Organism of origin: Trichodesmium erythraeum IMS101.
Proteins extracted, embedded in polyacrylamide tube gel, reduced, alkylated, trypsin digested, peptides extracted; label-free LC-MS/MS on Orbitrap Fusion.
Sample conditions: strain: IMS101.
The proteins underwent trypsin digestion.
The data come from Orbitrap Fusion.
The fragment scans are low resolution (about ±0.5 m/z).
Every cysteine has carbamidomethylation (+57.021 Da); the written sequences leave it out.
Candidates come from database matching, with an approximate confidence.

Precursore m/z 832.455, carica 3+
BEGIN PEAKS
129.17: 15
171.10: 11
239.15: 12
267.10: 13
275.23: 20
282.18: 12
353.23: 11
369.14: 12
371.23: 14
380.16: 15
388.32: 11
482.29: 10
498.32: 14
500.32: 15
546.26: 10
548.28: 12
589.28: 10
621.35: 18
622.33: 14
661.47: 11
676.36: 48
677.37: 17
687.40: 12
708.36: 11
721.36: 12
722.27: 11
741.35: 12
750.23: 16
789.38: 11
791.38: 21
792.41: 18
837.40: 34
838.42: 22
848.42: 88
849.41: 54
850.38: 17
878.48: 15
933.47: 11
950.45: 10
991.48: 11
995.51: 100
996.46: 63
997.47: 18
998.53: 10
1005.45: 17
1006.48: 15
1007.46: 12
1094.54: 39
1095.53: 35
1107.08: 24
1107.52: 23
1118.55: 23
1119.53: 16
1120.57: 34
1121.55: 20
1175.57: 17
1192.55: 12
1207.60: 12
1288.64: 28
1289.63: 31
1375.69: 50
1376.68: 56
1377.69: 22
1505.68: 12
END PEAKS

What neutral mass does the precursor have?
2494.343 Da, from (m/z − 1.00728) × 3.

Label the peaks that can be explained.
y2 +KK 275.23
y3 +L 388.32
y5 +SN 589.28
y6 +S 676.36
y7 +D 791.38
y8 +G 848.42
y9 +F 995.51
y9(2+) 498.32
y10 +V 1094.54
y11 +L 1207.60
y13 +PA 1375.69
y20(2+) 1107.08
b2 +LG 171.10
b4 +IS 371.23
b5 +E 500.32
b7 +IQ 741.35
b9 +LH 991.48
b10 +E 1120.57
b12 +PA 1288.64
b22(2+) 1175.57
b4-H2O 353.23
b5-H2O 482.29
b8-NH3 837.40
y15(3+) or y10(2+) 548.28
y6 M+1 677.37
b8-NH3 M+1 838.42
y8 M+1 849.41
y9 M+1 996.46
b10 M+1 1121.55

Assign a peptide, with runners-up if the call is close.
LGISEIQLHEPALVFGDSSNLKK
How sure: 99%
Other possibilities: none

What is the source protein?
5-methyltetrahydropteroyltriglutamate--homocysteine methyltransferase (metE, Q117R7), residues 193 to 215.

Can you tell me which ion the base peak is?
m/z 995.51 is assigned as y9, that is, the last 9 residues (FGDSSNLKK), charge 1+.